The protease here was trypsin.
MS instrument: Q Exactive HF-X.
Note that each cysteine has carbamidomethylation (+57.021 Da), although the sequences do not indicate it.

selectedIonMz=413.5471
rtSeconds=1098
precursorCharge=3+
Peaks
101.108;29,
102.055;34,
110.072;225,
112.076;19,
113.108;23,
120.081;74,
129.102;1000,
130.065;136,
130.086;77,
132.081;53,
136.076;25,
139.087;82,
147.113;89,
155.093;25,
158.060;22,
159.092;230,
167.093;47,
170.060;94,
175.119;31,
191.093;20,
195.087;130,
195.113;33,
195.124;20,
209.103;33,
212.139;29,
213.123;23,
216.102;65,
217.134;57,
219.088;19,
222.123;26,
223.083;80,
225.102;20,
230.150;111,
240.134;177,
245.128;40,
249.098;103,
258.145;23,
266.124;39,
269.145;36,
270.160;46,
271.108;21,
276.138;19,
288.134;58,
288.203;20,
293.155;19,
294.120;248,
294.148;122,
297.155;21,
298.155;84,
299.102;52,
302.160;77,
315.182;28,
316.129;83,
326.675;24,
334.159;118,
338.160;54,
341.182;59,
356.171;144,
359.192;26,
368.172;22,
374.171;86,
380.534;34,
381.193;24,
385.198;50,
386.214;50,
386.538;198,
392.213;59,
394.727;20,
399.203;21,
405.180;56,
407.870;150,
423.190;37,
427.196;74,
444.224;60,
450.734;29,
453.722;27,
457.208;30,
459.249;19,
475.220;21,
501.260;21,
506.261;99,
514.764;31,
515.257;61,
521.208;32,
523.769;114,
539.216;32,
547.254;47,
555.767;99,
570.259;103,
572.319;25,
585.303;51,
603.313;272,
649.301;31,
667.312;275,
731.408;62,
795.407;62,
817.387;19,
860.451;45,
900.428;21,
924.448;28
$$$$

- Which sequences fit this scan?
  {"KWEKPFEM(+15.99)K": "99%"}

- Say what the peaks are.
  129.102 y1-H2O, 667.312 y5, 603.313 y5-CH4SO, 159.092 imm(W), 407.870 p-NH3+++, 294.148 y2, 334.159 y5++, 523.769 y8-CH4SO++, 230.150 y2-CH4SO, 570.259 y4, 506.261 y4-CH4SO, 555.767 y8++, 147.113 y1, 374.171 PFE internal, 298.155 b2-NH3, 302.160 y5-CH4SO++, 130.086 y1-NH3, 427.196 b3-NH3, 120.081 imm(F), 731.408 y6-CH4SO, 795.407 y6, 444.224 b3, 392.213 p-CH4SO+++, 405.180 y3-H2O, 547.254 y8-NH3++, 860.451 y7-CH4SO, 423.190 y3, 102.055 imm(E), 521.208 PFEM(+15.99) internal, 649.301 y5-H2O, 101.108 a1, 924.448 y7, 315.182 b2, 453.722 y7-H2O++, 359.192 y3-CH4SO, 572.319 b4, 326.675 b5-NH3++, 276.138 y2-H2O